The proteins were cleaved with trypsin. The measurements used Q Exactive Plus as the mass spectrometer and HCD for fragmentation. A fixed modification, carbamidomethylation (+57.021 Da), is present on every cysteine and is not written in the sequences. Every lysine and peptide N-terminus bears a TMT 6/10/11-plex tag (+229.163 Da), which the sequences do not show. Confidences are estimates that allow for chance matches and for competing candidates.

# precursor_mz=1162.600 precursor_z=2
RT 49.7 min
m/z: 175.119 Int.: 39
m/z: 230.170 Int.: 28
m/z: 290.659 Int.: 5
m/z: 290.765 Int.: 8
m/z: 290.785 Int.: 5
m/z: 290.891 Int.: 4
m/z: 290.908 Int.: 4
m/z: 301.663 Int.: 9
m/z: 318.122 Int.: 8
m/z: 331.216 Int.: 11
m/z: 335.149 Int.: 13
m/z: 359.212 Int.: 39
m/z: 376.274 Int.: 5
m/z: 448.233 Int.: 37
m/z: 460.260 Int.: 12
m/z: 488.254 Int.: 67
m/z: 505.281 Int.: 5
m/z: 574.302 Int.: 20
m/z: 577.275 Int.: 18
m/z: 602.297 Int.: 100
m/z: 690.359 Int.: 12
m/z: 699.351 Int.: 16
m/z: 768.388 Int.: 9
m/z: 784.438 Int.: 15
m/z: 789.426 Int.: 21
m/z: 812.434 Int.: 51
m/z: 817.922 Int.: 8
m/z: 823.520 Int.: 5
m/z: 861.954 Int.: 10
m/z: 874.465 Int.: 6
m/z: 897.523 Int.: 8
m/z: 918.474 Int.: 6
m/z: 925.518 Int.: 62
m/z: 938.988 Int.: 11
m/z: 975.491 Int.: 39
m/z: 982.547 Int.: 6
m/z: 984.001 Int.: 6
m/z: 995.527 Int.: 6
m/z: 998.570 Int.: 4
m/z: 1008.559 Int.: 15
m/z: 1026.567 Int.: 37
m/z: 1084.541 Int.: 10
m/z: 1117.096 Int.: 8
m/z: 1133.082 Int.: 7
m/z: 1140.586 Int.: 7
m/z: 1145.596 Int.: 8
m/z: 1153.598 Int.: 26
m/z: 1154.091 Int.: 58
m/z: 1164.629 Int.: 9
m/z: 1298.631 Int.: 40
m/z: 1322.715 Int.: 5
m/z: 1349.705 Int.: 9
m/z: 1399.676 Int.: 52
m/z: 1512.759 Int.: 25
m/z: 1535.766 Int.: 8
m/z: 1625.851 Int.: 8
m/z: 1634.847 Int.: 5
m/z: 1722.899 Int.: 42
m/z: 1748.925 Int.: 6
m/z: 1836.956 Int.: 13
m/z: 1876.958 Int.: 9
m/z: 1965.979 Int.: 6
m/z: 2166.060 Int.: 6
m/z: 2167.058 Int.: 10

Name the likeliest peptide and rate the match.
EENPLLTHWGEVIEICR (prob. 99%)

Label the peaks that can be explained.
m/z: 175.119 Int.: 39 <y1>
m/z: 230.170 Int.: 28 <cleaved tag>
m/z: 290.659 Int.: 5 <unassigned>
m/z: 290.765 Int.: 8 <unassigned>
m/z: 290.785 Int.: 5 <unassigned>
m/z: 290.891 Int.: 4 <unassigned>
m/z: 290.908 Int.: 4 <unassigned>
m/z: 301.663 Int.: 9 <unassigned>
m/z: 318.122 Int.: 8 <y2-NH3>
m/z: 331.216 Int.: 11 <a1>
m/z: 335.149 Int.: 13 <y2>
m/z: 359.212 Int.: 39 <b1>
m/z: 376.274 Int.: 5 <unassigned>
m/z: 448.233 Int.: 37 <y3>
m/z: 460.260 Int.: 12 <a2>
m/z: 488.254 Int.: 67 <b2>
m/z: 505.281 Int.: 5 <unassigned>
m/z: 574.302 Int.: 20 <a3>
m/z: 577.275 Int.: 18 <y4>
m/z: 602.297 Int.: 100 <b3>
m/z: 690.359 Int.: 12 <y5>
m/z: 699.351 Int.: 16 <b4>
m/z: 768.388 Int.: 9 <b11^2>
m/z: 784.438 Int.: 15 <a5>
m/z: 789.426 Int.: 21 <y6>
m/z: 812.434 Int.: 51 <b5>
m/z: 817.922 Int.: 8 <b12^2>
m/z: 823.520 Int.: 5 <unassigned>
m/z: 861.954 Int.: 10 <y14^2>
m/z: 874.465 Int.: 6 <b13^2>
m/z: 897.523 Int.: 8 <a6>
m/z: 918.474 Int.: 6 <y7>
m/z: 925.518 Int.: 62 <b6>
m/z: 938.988 Int.: 11 <b14^2>
m/z: 975.491 Int.: 39 <y8>
m/z: 982.547 Int.: 6 <unassigned>
m/z: 984.001 Int.: 6 <unassigned>
m/z: 995.527 Int.: 6 <b15^2>
m/z: 998.570 Int.: 4 <a7>
m/z: 1008.559 Int.: 15 <b7-H2O>
m/z: 1026.567 Int.: 37 <b7>
m/z: 1084.541 Int.: 10 <unassigned>
m/z: 1117.096 Int.: 8 <unassigned>
m/z: 1133.082 Int.: 7 <unassigned>
m/z: 1140.586 Int.: 7 <unassigned>
m/z: 1145.596 Int.: 8 <unassigned>
m/z: 1153.598 Int.: 26 <precursor-H2O^2>
m/z: 1154.091 Int.: 58 <precursor-NH3^2>
m/z: 1164.629 Int.: 9 <unassigned>
m/z: 1298.631 Int.: 40 <y10>
m/z: 1322.715 Int.: 5 <unassigned>
m/z: 1349.705 Int.: 9 <b9>
m/z: 1399.676 Int.: 52 <y11>
m/z: 1512.759 Int.: 25 <y12>
m/z: 1535.766 Int.: 8 <b11>
m/z: 1625.851 Int.: 8 <y13>
m/z: 1634.847 Int.: 5 <b12>
m/z: 1722.899 Int.: 42 <y14>
m/z: 1748.925 Int.: 6 <unassigned>
m/z: 1836.956 Int.: 13 <y15>
m/z: 1876.958 Int.: 9 <b14>
m/z: 1965.979 Int.: 6 <y16>
m/z: 2166.060 Int.: 6 <unassigned>
m/z: 2167.058 Int.: 10 <unassigned>

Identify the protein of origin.
Phosphomethylpyrimidine synthase (thiC, A0ABX6NIP5), residues 202 to 218; the same sequence is also encoded elsewhere (other genes: 1).

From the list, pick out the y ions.
y1, y2, y3, y4, y5, y6, y7, y8, y10, y11, y12, y13, y14, y15 and y16.

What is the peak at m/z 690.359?
The signal at m/z 690.359 is annotated y5: the last 5 residues (IEICR), charge 1+.

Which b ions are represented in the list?
b1, b2, b3, b4, b5, b6, b7, b9, b11, b12, b13, b14 and b15.